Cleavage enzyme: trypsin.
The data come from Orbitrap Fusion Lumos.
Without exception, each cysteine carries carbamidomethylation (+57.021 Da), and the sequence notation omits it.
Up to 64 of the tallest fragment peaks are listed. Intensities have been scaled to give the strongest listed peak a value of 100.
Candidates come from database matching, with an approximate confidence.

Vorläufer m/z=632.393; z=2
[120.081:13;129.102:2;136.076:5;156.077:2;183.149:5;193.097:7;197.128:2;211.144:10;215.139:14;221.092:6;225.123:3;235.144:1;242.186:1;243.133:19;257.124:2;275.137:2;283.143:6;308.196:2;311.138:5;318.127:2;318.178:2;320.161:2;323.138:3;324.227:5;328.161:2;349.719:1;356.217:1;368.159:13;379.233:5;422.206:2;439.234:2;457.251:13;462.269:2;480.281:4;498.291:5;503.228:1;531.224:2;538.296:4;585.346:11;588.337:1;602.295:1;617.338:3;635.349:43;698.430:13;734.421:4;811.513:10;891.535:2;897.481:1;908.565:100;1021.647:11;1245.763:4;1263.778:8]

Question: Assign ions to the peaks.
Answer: 183.149 int LP-28, 211.144 int LP, 215.139 a2, 225.123 b2-18, 242.186 int IK, 243.133 b2, 324.227 int LLP, 349.719 y6^2, 356.217 b3, 457.251 y4, 585.346 y5, 698.430 y6, 811.513 y7, 891.535 y8-17, 908.565 y8, 1021.647 y9, 1263.778 parent

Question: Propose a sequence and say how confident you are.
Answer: ELLPLIKPQGR (almost certain)

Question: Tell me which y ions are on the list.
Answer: y4, y5, y6, y7, y8 and y9.